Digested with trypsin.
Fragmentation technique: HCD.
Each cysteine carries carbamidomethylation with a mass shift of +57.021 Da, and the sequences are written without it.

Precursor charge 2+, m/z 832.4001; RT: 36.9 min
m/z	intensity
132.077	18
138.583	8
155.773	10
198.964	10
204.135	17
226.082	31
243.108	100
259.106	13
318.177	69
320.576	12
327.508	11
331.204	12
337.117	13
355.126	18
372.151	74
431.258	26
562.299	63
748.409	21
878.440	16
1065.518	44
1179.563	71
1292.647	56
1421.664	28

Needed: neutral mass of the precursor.
(m/z − 1.00728) × 2 = 1662.786 Da.

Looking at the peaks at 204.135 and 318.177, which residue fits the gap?
Delta = 114.042; match: asparagine (N) (residue mass 114.043).

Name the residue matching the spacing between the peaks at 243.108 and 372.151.
They sit 129.043 apart, and that matches glutamate (E) (residue mass 129.043).

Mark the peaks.
204.135 y2+ +GK, 318.177 y3+ +N, 431.258 y4+ +I, 562.299 y5+ +M, 748.409 y7+ +SV, 1065.518 y10+ +STE, 1179.563 y11+ +N, 1292.647 y12+ +L, 243.108 b2+ +NQ, 372.151 b3+ +E, 226.082 b2-NH3+, 355.126 b3-NH3+

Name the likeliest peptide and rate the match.
1) NQELNSTESVMINGK 99%

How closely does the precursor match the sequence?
-1.6 ppm, based on a calculated m/z of 832.4014.

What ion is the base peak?
The ion b2+ gives the peak at m/z 243.108; it corresponds to the first 2 residues (NQ), charge 1+.

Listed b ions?
b2 and b3.